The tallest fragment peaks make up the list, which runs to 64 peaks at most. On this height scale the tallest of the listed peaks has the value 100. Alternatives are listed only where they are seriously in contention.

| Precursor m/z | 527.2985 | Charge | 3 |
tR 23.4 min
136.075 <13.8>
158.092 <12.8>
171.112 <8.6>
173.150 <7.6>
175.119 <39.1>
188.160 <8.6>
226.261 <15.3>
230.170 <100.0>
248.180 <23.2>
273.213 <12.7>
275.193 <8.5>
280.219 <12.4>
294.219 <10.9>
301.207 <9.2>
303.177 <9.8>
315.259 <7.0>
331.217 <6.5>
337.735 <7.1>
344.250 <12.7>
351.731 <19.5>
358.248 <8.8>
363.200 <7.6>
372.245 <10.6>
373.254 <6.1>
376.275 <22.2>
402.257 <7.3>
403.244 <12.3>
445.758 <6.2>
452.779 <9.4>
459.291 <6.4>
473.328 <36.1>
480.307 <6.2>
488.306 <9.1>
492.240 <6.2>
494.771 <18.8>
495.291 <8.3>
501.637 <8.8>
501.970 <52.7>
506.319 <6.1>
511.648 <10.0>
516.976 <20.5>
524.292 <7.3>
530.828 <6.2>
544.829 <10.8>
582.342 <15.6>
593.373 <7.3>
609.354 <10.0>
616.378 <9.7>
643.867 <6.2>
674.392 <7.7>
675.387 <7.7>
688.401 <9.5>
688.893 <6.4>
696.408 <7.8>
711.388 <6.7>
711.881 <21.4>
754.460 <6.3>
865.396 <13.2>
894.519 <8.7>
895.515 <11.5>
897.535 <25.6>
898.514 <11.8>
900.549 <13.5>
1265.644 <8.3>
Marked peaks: whole tag = 230.170, y1 = 175.119, y7 = 865.396, y1-NH3 = 158.092, b1 2+ = 294.219, b5 2+ = 544.829, b6 2+ = 609.354, b2 2+ = 358.248, y3 = 363.200, b7-H2O 2+ = 643.867, b4 2+ = 480.307, y4 = 492.240
Putative peptide: (tmt)-K(tmt)QPFEESTR - confident, 99%
Modified residues: a TMT 6/10/11-plex tag on the N-terminus and a TMT 6/10/11-plex tag on K1
Monoisotopic mass: 1578.8772 Da
Bond coverage: 6 of 8
Source protein: DNA endonuclease RBBP8 (RBBP8, Q99708)
Protein positions: 292-300

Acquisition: Sample: Homo sapiens. Sample conditions: strain: SaOS-2; material: osteosarcoma cells; tmt mix: MST4 overexpression and empty vector control, three replicates each. The proteins underwent trypsin digestion. Setup: Orbitrap Fusion, HCD.